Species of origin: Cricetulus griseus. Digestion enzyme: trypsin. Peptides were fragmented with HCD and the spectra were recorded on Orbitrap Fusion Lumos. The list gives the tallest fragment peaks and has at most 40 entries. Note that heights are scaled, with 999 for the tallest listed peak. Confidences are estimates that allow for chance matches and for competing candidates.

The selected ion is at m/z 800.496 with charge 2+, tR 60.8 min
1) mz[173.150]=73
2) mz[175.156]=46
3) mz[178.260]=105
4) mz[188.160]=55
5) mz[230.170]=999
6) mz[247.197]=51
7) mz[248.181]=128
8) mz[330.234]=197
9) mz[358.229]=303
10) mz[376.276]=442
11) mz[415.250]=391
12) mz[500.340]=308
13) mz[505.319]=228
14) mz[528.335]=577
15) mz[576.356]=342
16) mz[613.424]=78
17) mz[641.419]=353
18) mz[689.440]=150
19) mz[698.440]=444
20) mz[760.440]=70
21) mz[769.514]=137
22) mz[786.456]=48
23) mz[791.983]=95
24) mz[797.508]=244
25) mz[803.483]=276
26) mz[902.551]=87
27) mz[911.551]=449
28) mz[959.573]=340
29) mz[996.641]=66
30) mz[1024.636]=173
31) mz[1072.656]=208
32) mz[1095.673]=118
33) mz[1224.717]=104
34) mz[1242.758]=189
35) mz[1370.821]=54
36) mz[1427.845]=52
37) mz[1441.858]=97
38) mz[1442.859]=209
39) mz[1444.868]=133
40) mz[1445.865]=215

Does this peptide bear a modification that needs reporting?
Yes. Mods: a TMT 6/10/11-plex tag on the N-terminus and a TMT 6/10/11-plex tag on K11.

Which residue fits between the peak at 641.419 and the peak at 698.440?
The interval measures 57.021 and matches glycine (G), residue mass 57.021.

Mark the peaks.
| m/z | ion |
|---|---|
| 376.276 | y_1 +K(+229.16) |
| 505.319 | y_2 +E |
| 576.356 | y_3 +A |
| 689.440 | y_4 +I |
| 803.483 | y_5 +N |
| 902.551 | y_6 +V |
| 959.573 | y_7 +G |
| 1072.656 | y_8 +L |
| 1242.758 | y_10 +GL |
| 358.229 | b_1 +(+229.16)-Q |
| 415.250 | b_2 +G |
| 528.335 | b_3 +L |
| 641.419 | b_4 +L |
| 698.440 | b_5 +G |
| 797.508 | b_6 +V |
| 911.551 | b_7 +N |
| 1024.636 | b_8 +I |
| 1095.673 | b_9 +A |
| 1224.717 | b_10 +E |
| 786.456 | y_5-NH3 |
| 330.234 | a_1 |
| 500.340 | a_3 |
| 613.424 | a_4 |
| 769.514 | a_6 |
| 996.641 | a_8 |
| 791.983 | precursor-NH3++ |
| 230.170 | whole tag |

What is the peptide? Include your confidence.
(+229.16)-QGLLGVNIAEK(+229.16)
Confidence: 99%

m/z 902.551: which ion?
For m/z 902.551, the assignment is y_6: the last 6 residues (VNIAEK), charge 1+.